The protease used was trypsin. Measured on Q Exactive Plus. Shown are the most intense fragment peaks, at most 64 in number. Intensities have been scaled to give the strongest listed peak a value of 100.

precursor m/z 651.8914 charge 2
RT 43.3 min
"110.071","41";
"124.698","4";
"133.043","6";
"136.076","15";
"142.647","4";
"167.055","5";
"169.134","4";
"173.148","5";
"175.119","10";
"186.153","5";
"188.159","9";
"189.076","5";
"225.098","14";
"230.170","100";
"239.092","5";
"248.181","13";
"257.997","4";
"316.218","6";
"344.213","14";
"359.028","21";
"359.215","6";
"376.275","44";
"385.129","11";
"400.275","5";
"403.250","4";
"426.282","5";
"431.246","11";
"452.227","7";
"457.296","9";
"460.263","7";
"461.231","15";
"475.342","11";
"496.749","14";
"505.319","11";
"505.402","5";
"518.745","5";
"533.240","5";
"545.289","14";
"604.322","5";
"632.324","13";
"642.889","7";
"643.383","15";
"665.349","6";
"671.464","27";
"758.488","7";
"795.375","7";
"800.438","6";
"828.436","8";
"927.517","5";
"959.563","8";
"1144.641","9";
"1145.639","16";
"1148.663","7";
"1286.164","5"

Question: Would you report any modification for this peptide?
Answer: Yes, the peptide bears a TMT 6/10/11-plex tag on the N-terminus and a TMT 6/10/11-plex tag on K8.

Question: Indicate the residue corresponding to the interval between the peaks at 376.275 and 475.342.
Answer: The gap equals 99.067 and corresponds to valine (V), which has a residue mass of 99.068.

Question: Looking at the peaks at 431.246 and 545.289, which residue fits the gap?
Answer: Spacing 114.043 -> asparagine (N), residue mass 114.043.

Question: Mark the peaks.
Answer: 376.275 = y1 | 475.342 = y2 | 671.464 = y4 | 758.488 = y5 | 959.563 = y7 | 344.213 = b1 | 431.246 = b2 | 545.289 = b3 | 632.324 = b4 | 828.436 = b6 | 927.517 = b7 | 316.218 = a1 | 403.250 = a2 | 604.322 = a4 | 642.889 = precursor-H2O 2+ | 643.383 = precursor-NH3 2+ | 230.170 = intact tag

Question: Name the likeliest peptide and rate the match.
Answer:
  [TMT6plex]-NSNSPVVK[TMT6plex], 0.99

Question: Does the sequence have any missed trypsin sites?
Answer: None were missed.

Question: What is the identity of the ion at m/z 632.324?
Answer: mz=632.324; ion=b4; description=the first 4 residues (NSNS), charge 1+

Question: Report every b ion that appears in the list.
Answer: b1, b2, b3, b4, b6 and b7.

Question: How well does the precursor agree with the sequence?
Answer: Theory gives m/z 651.8927; the error is then -2.0 ppm.